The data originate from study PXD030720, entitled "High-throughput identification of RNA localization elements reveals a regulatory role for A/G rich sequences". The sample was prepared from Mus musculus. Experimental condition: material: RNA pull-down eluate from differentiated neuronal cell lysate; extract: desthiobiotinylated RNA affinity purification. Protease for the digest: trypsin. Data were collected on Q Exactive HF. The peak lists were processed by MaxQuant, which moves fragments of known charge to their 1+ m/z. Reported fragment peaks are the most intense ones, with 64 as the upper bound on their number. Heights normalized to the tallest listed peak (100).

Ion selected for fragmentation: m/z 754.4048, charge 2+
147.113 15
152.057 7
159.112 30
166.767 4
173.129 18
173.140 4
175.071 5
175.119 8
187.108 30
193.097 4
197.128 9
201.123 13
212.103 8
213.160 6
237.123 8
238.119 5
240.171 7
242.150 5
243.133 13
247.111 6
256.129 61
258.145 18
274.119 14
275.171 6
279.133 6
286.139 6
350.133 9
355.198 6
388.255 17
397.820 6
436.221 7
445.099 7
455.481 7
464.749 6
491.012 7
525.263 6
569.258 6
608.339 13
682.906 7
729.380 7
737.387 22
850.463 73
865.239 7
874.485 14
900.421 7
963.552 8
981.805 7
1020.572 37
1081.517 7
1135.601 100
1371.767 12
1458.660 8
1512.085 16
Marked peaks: [(147.113, "y1 +K"), (275.171, "y2 +Q"), (388.255, "y3 +I"), (608.339, "y5 +GY"), (737.387, "y6 +E"), (850.463, "y7 +L"), (963.552, "y8 +I"), (1020.572, "y9 +G"), (1135.601, "y10 +D"), (187.108, "b2 +VS"), (258.145, "y2-NH3"), (256.129, "b3-H2O"), (355.198, "b4-H2O"), (159.112, "a2"), (175.071, "internal-SS"), (242.150, "internal-IQ"), (243.133, "internal-LE"), (286.139, "internal-DGI"), (350.133, "internal-EGY")]
Best candidate: VSSVDGILEGYIQK
Certainty: confident
Molecular formula: C67H110N16O23
Mass error: +1.4 ppm
Share of listed intensity explained: 64%
Cleavages seen: 10 of 13
Protein match: Retinoblastoma-associated protein (Rb1, P13405)